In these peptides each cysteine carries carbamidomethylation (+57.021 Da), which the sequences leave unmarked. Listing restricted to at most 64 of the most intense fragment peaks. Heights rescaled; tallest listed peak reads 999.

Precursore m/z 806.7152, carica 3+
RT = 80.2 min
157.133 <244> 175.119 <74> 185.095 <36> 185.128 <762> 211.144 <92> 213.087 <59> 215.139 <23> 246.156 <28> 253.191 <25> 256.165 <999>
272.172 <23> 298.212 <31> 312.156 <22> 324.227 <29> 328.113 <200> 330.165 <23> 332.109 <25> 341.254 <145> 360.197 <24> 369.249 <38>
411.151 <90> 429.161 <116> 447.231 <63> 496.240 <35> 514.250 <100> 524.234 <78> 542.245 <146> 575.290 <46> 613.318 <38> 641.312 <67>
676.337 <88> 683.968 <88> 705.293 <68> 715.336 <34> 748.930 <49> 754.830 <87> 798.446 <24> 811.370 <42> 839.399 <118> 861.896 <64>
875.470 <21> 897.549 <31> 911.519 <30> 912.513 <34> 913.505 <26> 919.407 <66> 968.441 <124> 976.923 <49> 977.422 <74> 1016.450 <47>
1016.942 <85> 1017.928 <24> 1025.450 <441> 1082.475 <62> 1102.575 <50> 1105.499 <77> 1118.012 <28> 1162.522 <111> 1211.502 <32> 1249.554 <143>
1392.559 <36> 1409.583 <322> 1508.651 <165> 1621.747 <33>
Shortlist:
  LAALPDDTLVCSGHEYTQSNAR (confidence 99%)
Calculated mass: 2417.1281 Da
Explained intensity: 84%
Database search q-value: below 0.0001
Protein: Hydroxyacylglutathione hydrolase (gloB, Q5LNN5)
Order not fixed by the main ion series: L1-A2
Matched peaks: a2 157.133; y1 175.119; b2 185.128; int(LP) 211.144; int(PD) 213.087; int(TL) 215.139; y2 246.156; b3 256.165; int(DTL-H2O) 312.156; int(PDD) 328.113; int(DTL) 330.165; int(DDT) 332.109; a4 341.254; y3 360.197; b4 369.249; int(PDDT) 429.161; y4 447.231; int(PDDTL) 542.245; y5 575.290; int(PDDTLV) 641.312; y6 676.337; y12^2+ 705.293; y13^2+ 754.830; y14^2+ 811.370; y7 839.399; y15^2+ 861.896; y16^2+ 919.407; y8 968.441; y17^2+ 976.923; y17^2+ isotope 977.422; y18-H2O^2+ 1016.450; y18-NH3^2+ 1016.942; y18^2+ 1025.450; y9 1105.499; y10 1162.522; y11 1249.554; y12-NH3 1392.559; y12 1409.583; y13 1508.651; y14 1621.747

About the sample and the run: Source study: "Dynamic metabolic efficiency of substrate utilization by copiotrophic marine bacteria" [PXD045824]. Species listed for the study: Alteromonas macleodii and Ruegeria pomeroyi DSS-3. The sample: strain: DSS-3; material: cells; medium: acetate. Peptides were generated by digestion with trypsin. The measurements were made on Orbitrap Fusion.